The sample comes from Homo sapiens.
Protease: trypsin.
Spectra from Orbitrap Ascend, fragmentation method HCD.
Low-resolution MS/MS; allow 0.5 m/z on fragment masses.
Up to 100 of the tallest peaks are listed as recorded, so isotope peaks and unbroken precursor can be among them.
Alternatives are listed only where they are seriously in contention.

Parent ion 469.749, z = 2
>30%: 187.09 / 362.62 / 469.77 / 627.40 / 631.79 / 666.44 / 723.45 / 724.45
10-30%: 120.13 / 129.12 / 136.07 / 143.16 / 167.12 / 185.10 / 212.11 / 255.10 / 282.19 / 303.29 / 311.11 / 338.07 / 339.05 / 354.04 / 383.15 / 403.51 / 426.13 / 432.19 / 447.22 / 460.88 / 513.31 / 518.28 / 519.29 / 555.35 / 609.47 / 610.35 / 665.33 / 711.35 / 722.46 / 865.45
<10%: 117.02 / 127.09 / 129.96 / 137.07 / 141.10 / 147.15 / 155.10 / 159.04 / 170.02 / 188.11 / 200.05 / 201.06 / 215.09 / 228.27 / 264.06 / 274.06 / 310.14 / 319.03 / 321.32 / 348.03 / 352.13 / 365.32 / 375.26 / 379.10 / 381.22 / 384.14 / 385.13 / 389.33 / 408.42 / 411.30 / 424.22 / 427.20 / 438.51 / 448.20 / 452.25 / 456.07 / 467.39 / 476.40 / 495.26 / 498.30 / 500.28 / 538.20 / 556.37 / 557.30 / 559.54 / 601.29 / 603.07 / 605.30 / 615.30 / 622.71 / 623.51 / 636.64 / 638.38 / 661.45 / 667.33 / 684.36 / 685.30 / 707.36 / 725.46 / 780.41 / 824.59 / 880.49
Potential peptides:
  DVPNSQLR[+10.0083]	firm
Formula: C32[13C]6H65N9[15N]4O14
Theoretical neutral mass: 937.4857 Da
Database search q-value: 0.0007
Protein: YTH domain-containing family protein 2 (YTHDF2, Q9Y5A9)
Location: 504-511
Ion assignments:
- y1-18, 167.12
- y1, 185.10
- a2, 187.09
- b2, 215.09
- y6^2, 362.62
- precursor-18^2, 460.88
- y4 or b5, 513.31
- y5-17, 610.35
- y5, 627.40
- y6, 724.45
- y6 isotope, 725.46